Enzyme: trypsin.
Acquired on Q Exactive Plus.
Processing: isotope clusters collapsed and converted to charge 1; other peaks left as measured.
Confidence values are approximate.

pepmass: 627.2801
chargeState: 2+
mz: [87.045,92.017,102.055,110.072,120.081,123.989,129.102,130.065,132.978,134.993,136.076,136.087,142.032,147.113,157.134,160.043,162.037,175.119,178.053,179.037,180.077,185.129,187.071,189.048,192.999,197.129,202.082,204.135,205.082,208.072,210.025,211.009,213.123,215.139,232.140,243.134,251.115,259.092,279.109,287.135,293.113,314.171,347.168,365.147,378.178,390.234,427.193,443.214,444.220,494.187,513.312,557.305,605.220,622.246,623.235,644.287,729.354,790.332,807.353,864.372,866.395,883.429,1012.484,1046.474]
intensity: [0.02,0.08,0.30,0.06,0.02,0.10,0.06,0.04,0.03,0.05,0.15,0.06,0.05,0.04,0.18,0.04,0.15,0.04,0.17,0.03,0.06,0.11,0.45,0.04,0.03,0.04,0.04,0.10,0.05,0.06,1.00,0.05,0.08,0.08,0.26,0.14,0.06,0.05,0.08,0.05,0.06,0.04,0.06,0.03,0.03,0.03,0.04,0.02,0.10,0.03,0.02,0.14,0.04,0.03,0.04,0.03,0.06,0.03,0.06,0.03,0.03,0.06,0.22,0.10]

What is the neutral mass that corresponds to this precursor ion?
Subtract 1.00728 from the m/z and multiply the result by 2: 1252.546 Da.

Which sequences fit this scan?
ALEESNYELEG
Match probability: 0.99
Not ruled out: -

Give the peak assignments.
| m/z | ion |
|---|---|
| 187.07 | y2-H2O |
| 102.06 | immonium E |
| 157.13 | a2 |
| 136.08 | immonium Y |
| 185.13 | b2 |
| 807.35 | b7 |
| 205.08 | y2 |
| 314.17 | b3 |
| 790.33 | b7-NH3 |
| 644.29 | b6 |
| 443.21 | b4 |

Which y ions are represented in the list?
y2.

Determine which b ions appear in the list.
b2, b3, b4, b6 and b7.

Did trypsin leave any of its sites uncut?
The peptide contains none.